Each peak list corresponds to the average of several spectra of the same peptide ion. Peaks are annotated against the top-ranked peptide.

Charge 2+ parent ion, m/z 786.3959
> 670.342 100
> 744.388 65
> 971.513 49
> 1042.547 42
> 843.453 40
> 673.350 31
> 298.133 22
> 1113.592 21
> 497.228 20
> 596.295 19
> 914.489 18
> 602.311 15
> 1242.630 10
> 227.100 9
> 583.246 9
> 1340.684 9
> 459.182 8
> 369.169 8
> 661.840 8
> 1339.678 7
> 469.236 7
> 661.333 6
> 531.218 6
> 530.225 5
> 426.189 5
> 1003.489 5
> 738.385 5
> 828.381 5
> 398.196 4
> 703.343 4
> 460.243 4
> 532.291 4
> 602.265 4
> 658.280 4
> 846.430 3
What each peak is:
- internal PE, 227.100
- internal PEA, 298.133
- internal PEAA, 369.169
- internal PEAAG, 426.189
- b4, 459.182
- y4, 460.243
- internal PEAAGA, 497.228
- b5, 530.225
- b6-H2O, 583.246
- y6, 602.311
- b7, 658.280
- y15-H2O^2, 661.333
- y15-H2O^2 isotope, 661.840
- y15^2, 670.342
- y7, 673.350
- y8, 744.388
- b9, 828.381
- y9, 843.453
- y10, 914.489
- y11, 971.513
- y12, 1042.547
- y13, 1113.592
- y14, 1242.630
- y15, 1339.678
- y15 isotope, 1340.684
Proposed peptide: TMPEAAGAVAAAAVADR, 99%
Mods: none | Chemical formula: C65H110N20O23S | Calculated mass: 1570.7773 Da

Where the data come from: The sample under study is from Zea mays. Precursor fragmentation: CID.